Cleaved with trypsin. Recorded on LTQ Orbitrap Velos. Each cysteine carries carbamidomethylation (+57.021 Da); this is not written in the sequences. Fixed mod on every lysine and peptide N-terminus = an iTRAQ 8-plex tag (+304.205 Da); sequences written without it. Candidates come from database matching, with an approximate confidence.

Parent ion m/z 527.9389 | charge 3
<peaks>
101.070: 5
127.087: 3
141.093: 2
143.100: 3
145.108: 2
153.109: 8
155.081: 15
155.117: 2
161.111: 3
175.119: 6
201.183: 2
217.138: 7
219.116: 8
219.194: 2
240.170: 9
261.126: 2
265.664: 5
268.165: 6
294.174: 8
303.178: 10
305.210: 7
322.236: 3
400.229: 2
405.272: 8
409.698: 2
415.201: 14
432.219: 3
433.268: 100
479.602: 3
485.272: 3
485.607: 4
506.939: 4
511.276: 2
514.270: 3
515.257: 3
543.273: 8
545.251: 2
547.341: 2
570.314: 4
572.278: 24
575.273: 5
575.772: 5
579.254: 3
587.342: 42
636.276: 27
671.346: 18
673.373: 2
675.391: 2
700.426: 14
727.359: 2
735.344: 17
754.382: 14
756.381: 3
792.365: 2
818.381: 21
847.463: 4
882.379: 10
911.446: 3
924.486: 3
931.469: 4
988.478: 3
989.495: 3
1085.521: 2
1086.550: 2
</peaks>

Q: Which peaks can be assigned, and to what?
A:
y1 +R	175.119
y2 +Q	303.178
y3 +E	432.219
y4 +M[Oxidation]	579.254
y5 +G	636.276
y6 +V	735.344
y7 +M[Oxidation]	882.379
y10²⁺ +PGI	575.273
b1 +Q	433.268
b3 +PG	587.342
b4 +I	700.426
b5 +M[Oxidation]	847.463
y4-CH4SO	515.257
y5-CH4SO	572.278
y6-CH4SO	671.346
y7-CH4SO	818.381
y8-CH4SO	931.469
y10-CH4SO²⁺	543.273
b3-NH3	570.314
a1	405.272
int. PG-CO	127.087
int. PG	155.081
int. IM[Oxidation]	261.126
int. PGI	268.165
int. PGIM[Oxidation]	415.201
int. PGIM[Oxidation]V	514.270
Imm-Q	101.070
intact tag	305.210
y10²⁺+i	575.772

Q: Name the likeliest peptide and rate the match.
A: QPGIM[Oxidation]VGM[Oxidation]EQR
Confidence: firm
Next best: none close

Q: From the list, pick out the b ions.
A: b1, b3, b4 and b5.

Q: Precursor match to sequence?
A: Expected m/z 527.9392; deviation -0.6 ppm.

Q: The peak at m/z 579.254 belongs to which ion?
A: m/z: 579.254 | Ion: y4 | Description: the last 4 residues (MEQR), charge 1+

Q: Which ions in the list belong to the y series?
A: y1, y2, y3, y4, y5, y6, y7 and y10.